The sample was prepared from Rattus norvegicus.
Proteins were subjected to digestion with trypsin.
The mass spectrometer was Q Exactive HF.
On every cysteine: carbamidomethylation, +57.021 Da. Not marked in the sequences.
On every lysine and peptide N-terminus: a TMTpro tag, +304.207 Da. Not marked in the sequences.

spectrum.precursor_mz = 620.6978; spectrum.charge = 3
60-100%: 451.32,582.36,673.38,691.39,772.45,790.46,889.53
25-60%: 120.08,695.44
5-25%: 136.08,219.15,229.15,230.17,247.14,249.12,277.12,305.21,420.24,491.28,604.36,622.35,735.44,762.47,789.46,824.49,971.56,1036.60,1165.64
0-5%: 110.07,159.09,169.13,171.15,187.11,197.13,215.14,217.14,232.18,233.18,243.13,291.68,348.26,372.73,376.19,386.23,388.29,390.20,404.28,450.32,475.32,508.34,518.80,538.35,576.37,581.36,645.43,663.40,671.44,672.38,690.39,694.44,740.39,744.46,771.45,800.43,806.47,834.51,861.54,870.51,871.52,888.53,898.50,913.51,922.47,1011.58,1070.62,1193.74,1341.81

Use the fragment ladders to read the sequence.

The precursor appears at m/z 620.6978 with charge 3+; its neutral mass is 1859.072 Da.

y fragments, read from the C-terminus, starting with one water and one proton (19.018):
y1 451.32: +432.30 = K(+304.21)
y2 582.36: +131.04 = M
y3 695.44: +113.08 = L/I
y4 824.49: +129.05 = E
y5 971.56: +147.07 = F
y6 1070.62: +99.06 = V
From the last y ion to the intact peptide (MH+): 789.46 = unidentified residues

Reading from the N-terminal end, the b series starts at a proton (1.007):
b1 420.24: +419.23 = D with the terminal +304.21
b2 491.28: +71.04 = A
b3 604.36: +113.08 = L/I
b4 691.39: +87.03 = S
b5 790.46: +99.07 = V
b6 889.53: +99.07 = V
b7 1036.60: +147.07 = F
b8 1165.64: +129.04 = E
Gap between the last b ion and the whole peptide (MH+, less water): 676.43 = unidentified residues

DALSVVFEIMK is the matched peptide, and its calculated mass is 1859.072 Da. Telling L from I takes more than these masses.

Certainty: firm, 99%
Annotated peaks:
Imm-F	120.08
int. SV	187.11
int. EI-CO	215.14
int. VF-CO	219.15
int. EI	243.13
int. VF	247.14
int. FE-CO	249.12
int. FE	277.12
y2(2+)	291.68
intact tag	305.21
int. VFE	376.19
int. FEI	390.20
b1	420.24
y1	451.32
b2	491.28
a3	576.37
y2	582.36
b3	604.36
a4	663.40
b4-H2O	673.38
b4	691.39
y3	695.44
a5	762.47
b5-H2O	772.45
b5	790.46
y4-H2O	806.47
y4	824.49
a6	861.54
b6-H2O	871.52
b6	889.53
y5	971.56
b7	1036.60
y6	1070.62
b8	1165.64